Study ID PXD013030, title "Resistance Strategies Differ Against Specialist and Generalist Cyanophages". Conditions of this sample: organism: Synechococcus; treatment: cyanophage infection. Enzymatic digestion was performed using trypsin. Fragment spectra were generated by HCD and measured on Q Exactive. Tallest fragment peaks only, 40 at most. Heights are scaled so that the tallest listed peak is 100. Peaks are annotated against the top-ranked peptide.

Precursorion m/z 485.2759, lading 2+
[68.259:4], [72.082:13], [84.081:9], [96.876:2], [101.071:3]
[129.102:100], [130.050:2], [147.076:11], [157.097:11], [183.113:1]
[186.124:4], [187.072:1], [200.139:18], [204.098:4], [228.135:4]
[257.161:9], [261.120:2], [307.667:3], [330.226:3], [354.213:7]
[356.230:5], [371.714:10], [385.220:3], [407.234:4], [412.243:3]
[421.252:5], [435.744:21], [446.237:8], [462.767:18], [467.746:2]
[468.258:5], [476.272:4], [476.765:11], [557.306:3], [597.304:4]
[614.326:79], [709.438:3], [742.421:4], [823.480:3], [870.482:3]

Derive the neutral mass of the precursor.
Result 968.537 Da; calc: (m/z − 1.00728) × 2.

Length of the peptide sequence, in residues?
Its length is 10 residues.

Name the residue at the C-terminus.
Glutamine [Q].

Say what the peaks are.
72.082 = imm(V), 84.081 = imm(K-NH3), 101.071 = imm(Q), 129.102 = a2+, 130.050 = y1-NH3+, 147.076 = y1+, 157.097 = b2+, 187.072 = y2-NH3+, 200.139 = a3+, 204.098 = y2+, 228.135 = b3+, 257.161 = int(AK(cam)), 261.120 = y3+, 307.667 = y6++, 354.213 = int(PAK(cam)), 356.230 = b4+, 371.714 = y7++, 407.234 = y8++, 412.243 = b9++, 435.744 = y9++, 446.237 = y4+, 468.258 = int(PAK(cam)GG), 476.272 = prec-H2O++, 476.765 = prec-NH3++, 597.304 = y6-NH3+, 614.326 = y6+, 709.438 = b7+, 742.421 = y7+, 823.480 = b9+, 870.482 = y9+

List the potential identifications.
VGAKPAK(cam)GGQ
How sure: 90%

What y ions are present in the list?
y1, y2, y3, y4, y6, y7, y8 and y9.

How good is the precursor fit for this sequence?
Since the calculated m/z is 485.2774, the error works out to -3.2 ppm.

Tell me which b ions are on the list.
b2, b3, b4, b7 and b9.

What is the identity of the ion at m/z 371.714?
The peak at m/z 371.714 is the ion y7++, which here means the last 7 residues (KPAKGGQ), charge 2+.